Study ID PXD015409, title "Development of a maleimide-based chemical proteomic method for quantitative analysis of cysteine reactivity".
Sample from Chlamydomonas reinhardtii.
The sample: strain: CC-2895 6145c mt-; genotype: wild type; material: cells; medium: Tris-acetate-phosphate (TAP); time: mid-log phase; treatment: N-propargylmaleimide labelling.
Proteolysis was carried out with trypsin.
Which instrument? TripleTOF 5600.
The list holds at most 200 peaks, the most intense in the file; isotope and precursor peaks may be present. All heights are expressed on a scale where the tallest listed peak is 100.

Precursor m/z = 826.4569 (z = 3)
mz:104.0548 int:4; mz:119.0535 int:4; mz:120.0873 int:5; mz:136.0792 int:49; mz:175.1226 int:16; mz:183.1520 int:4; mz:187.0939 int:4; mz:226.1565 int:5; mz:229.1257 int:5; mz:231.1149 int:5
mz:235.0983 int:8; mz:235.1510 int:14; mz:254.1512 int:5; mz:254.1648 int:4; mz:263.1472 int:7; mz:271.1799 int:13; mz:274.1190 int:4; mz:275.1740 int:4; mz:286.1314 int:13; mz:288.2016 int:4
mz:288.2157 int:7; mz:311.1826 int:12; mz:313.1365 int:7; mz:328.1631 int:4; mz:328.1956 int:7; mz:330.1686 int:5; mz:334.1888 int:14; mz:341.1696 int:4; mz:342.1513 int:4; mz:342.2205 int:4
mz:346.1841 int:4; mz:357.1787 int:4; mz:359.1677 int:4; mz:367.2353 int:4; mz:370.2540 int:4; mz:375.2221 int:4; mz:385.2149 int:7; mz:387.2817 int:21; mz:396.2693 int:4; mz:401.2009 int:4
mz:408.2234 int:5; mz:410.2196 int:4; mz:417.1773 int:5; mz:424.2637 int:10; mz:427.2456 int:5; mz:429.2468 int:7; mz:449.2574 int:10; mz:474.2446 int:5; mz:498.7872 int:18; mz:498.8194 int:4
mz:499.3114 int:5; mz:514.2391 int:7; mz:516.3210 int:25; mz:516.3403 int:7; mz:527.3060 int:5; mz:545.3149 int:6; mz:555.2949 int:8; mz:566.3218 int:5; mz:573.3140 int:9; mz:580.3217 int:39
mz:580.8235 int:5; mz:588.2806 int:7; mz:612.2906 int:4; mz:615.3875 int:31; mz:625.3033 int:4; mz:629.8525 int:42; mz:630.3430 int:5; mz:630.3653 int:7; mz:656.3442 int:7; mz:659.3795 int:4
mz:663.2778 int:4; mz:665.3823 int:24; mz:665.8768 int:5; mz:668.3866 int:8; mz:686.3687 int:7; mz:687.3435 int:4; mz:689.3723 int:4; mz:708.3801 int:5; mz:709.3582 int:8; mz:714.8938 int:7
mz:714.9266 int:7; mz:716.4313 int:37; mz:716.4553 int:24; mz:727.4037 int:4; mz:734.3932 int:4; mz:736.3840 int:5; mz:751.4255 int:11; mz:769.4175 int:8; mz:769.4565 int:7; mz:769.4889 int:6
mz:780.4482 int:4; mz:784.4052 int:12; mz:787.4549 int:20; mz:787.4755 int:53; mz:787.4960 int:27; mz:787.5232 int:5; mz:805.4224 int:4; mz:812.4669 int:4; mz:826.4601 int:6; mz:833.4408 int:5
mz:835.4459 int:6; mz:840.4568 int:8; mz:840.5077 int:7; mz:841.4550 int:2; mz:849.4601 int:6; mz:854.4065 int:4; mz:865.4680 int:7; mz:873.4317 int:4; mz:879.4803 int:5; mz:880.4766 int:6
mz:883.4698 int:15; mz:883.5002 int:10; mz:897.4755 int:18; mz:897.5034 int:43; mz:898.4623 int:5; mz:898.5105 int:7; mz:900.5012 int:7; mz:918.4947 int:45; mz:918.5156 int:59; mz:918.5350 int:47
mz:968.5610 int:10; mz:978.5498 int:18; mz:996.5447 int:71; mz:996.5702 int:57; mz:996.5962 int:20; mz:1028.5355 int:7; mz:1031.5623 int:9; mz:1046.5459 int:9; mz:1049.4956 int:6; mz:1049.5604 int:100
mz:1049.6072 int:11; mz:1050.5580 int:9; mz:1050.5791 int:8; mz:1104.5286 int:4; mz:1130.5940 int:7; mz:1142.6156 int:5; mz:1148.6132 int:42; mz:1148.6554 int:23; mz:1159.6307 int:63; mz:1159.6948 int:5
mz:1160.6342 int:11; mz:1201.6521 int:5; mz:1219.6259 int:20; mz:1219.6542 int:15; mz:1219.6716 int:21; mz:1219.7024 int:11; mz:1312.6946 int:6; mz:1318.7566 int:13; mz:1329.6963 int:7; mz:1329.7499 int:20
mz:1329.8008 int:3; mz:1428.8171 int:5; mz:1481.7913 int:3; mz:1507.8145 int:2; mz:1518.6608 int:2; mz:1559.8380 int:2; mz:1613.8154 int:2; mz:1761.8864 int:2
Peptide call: IPVNPFTAGVYVAVMMATVEVLR
Est. probability: 98%
Not ruled out: none
Calculated monoisotopic mass: 2476.3222 Da
Precursor error: +10.8 ppm
Matched intensity: 45%
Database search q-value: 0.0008
Source protein: Acetohydroxy-acid reductoisomerase (CHLRE_10g434750v5, A8IAT4)
Peaks accounted for:
immonium M: 104.0548
immonium Y: 136.0792
y1: 175.1226
a2: 183.1520
y2-NH3: 271.1799
y2: 288.2016
TVE internal: 330.1686
y3-NH3: 370.2540
y3: 387.2817
b4: 424.2637
y4: 516.3210
PVNPF internal: 555.2949
y5: 615.3875
PVNPFT internal: 656.3442
b6: 668.3866
y6: 716.4313
b7-H2O: 751.4255
b7: 769.4175
y7-H2O: 769.4565
y7: 787.4755
precursor+++: 826.4601
b8: 840.4568
b8 iso1: 841.4550
b9-H2O: 879.4803
b9-NH3: 880.4766
b9: 897.4755
y8-H2O: 900.5012
y8: 918.5156
a10: 968.5610
b10-H2O: 978.5498
b10: 996.5447
y9-H2O: 1031.5623
y9: 1049.5604
y9 iso1: 1050.5580
y10-H2O: 1130.5940
b11-NH3: 1142.6156
y10: 1148.6132
b11: 1159.6307
b11 iso1: 1160.6342
y11-H2O: 1201.6521
y11: 1219.6542
b13-NH3: 1312.6946
y12: 1318.7566
b13: 1329.6963
b14: 1428.8171
y13: 1481.7913
b15: 1559.8380
b17: 1761.8864